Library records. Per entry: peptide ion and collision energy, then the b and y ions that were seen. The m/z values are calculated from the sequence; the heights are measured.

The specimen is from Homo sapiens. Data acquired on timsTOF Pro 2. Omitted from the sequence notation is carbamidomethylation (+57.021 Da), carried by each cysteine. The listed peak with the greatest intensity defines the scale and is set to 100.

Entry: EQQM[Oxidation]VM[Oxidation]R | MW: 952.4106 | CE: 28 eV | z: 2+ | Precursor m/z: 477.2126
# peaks
322.154, 29 <y(2)+>; 421.223, 39 <y(3)+>
533.202, 58 <b(4)+>; 568.258, 28 <y(4)+>
632.271, 67 <b(5)+>; 696.317, 100 <y(5)+>

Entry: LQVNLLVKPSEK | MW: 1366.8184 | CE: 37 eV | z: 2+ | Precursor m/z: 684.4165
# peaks
242.150, 40 <b(2)+>; 341.218, 69 <b(3)+>
455.261, 66 <b(4)+>; 460.240, 37 <y(4)+>
568.345, 51 <b(5)+>; 588.335, 48 <y(5)+>
681.429, 28 <b(6)+>; 687.404, 100 <y(6)+>
780.498, 34 <b(7)+>; 800.488, 97 <y(7)+>
913.572, 56 <y(8)+>; 1027.615, 40 <y(9)+>
1126.683, 50 <y(10)+>; 1221.720, 46 <b(11)+>
1254.742, 25 <y(11)+>

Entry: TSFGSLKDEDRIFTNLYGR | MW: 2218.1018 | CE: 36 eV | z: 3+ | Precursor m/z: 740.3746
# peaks
480.209, 56 <b(5)+>; 618.796, 65 <b(11)++>
627.833, 74 <y(10)++>; 692.354, 71 <y(11)++>
723.378, 54 <y(6)+>; 749.868, 100 <y(12)++>
813.915, 66 <y(13)++>; 836.415, 59 <b(8)+>
870.447, 6 <y(7)+>; 870.457, 31 <y(14)++>
913.973, 82 <y(15)++>; 942.484, 89 <y(16)++>
965.457, 34 <b(9)+>; 983.531, 40 <y(8)+>
1016.018, 70 <y(17)++>; 1080.484, 30 <b(10)+>
1139.632, 47 <y(9)+>

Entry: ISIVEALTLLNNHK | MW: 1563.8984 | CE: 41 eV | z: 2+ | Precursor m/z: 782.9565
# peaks
314.207, 29 <b(3)+>; 398.215, 11 <y(3)+>
413.276, 36 <b(4)+>; 512.258, 45 <y(4)+>
542.318, 56 <b(5)+>; 613.356, 39 <b(6)+>
625.342, 51 <y(5)+>; 726.440, 49 <b(7)+>
738.426, 86 <y(6)+>; 839.473, 69 <y(7)+>
940.571, 21 <b(9)+>; 952.557, 56 <y(8)+>
1023.595, 50 <y(9)+>; 1152.637, 100 <y(10)+>
1251.706, 57 <y(11)+>; 1364.790, 5 <y(12)+>
1418.800, 21 <b(13)+>; 1451.822, 40 <y(13)+>

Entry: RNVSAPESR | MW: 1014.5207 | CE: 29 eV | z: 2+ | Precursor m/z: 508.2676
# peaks
488.246, 32 <y(4)+>; 528.289, 89 <b(5)+>
559.283, 49 <y(5)+>; 745.384, 58 <y(7)+>
754.384, 100 <b(7)+>; 859.427, 78 <y(8)+>

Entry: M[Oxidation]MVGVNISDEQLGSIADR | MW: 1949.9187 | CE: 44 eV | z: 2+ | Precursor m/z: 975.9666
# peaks
290.146, 100 <y(2)+>; 361.183, 39 <y(3)+>
378.152, 45 <b(3)+>; 435.173, 71 <b(4)+>
474.267, 67 <y(4)+>; 534.241, 76 <b(5)+>
618.321, 41 <y(6)+>; 648.284, 59 <b(6)+>
761.368, 64 <b(7)+>; 1103.533, 54 <y(10)+>
1190.565, 32 <y(11)+>; 1303.649, 52 <y(12)+>
1333.613, 67 <b(12)+>; 1417.692, 62 <y(13)+>
1573.782, 34 <y(15)+>

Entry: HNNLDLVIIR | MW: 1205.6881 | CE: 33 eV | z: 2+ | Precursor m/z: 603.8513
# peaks
252.109, 60 <b(2)+>; 288.203, 59 <y(2)+>
366.152, 50 <b(3)+>; 401.287, 64 <y(3)+>
479.236, 62 <b(4)+>; 500.355, 57 <y(4)+>
594.263, 34 <b(5)+>; 613.440, 59 <y(5)+>
707.347, 50 <b(6)+>; 728.466, 72 <y(6)+>
806.416, 62 <b(7)+>; 841.551, 57 <y(7)+>
919.500, 42 <b(8)+>; 955.594, 47 <y(8)+>
1032.584, 28 <b(9)+>; 1069.636, 100 <y(9)+>

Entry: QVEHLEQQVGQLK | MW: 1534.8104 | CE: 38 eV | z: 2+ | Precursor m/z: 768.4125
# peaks
357.177, 94 <b(3)+>; 445.277, 57 <y(4)+>
494.236, 68 <b(4)+>; 544.345, 34 <y(5)+>
607.320, 87 <b(5)+>; 672.404, 75 <y(6)+>
736.362, 28 <b(6)+>; 800.462, 94 <y(7)+>
864.421, 36 <b(7)+>; 929.505, 70 <y(8)+>
992.480, 8 <b(8)+>; 1042.589, 81 <y(9)+>
1091.548, 91 <b(9)+>; 1148.569, 100 <b(10)+>
1179.648, 74 <y(10)+>

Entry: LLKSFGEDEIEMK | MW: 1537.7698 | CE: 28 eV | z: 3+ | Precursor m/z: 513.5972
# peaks
227.175, 50 <b(2)+>; 589.371, 27 <b(5)+>
592.761, 51 <y(10)++>; 631.319, 27 <b(11)++>
656.808, 100 <y(11)++>; 713.350, 41 <y(12)++>
1184.514, 30 <y(10)+>

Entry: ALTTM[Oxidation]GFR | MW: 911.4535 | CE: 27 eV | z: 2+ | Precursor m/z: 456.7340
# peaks
379.209, 45 <y(3)+>; 526.244, 49 <y(4)+>
591.281, 37 <b(6)+>; 627.292, 100 <y(5)+>
728.340, 70 <y(6)+>; 738.349, 32 <b(7)+>

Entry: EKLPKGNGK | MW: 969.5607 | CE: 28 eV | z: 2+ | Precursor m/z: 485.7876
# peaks
371.229, 70 <b(3)+>; 468.282, 31 <b(4)+>
503.294, 83 <y(5)+>; 600.346, 100 <y(6)+>
713.430, 55 <y(7)+>; 824.462, 99 <b(8)+>